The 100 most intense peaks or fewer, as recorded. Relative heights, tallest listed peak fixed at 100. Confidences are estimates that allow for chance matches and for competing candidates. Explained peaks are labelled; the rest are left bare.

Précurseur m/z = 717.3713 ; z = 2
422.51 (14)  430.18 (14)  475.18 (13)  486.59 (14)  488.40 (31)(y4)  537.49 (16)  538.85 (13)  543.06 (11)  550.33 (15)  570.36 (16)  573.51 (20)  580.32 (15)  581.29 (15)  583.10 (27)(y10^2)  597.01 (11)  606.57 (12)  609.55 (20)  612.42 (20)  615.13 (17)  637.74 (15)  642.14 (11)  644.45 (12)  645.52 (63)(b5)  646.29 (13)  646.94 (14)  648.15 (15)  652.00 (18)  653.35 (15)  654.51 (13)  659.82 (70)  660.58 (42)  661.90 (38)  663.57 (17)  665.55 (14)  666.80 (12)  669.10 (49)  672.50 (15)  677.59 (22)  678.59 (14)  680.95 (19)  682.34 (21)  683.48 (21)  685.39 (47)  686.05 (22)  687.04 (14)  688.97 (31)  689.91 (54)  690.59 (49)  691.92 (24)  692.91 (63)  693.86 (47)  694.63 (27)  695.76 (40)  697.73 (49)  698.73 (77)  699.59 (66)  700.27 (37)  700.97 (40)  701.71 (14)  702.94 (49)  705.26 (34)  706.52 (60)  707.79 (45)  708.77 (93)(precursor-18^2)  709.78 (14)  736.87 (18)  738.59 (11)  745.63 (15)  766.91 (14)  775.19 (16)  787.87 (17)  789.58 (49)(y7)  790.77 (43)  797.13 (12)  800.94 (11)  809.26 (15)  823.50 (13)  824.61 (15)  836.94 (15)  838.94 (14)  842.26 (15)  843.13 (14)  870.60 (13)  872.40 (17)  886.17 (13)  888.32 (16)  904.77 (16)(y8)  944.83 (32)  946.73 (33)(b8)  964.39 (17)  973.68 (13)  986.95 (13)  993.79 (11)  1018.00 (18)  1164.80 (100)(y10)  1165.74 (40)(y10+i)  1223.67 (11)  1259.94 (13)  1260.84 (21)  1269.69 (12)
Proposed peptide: LRPYDTAEALER
Match probability: 90%
Modifications: none
Bond coverage: 4 of 11
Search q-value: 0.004
Protein: Uncharacterized protein (SELMODRAFT_447964, D8T3T0)
Organism: Selaginella moellendorffii
Order not fixed by the main ion series: L1-R2, P3-Y4, T6-E8, A9-R12

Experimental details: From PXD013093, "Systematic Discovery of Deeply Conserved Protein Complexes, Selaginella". The sample derives from Selaginella moellendorffii. The digesting enzyme was trypsin. The instrument in this experiment was Orbitrap Fusion Lumos. The fragment scans are low resolution (about ±0.5 m/z).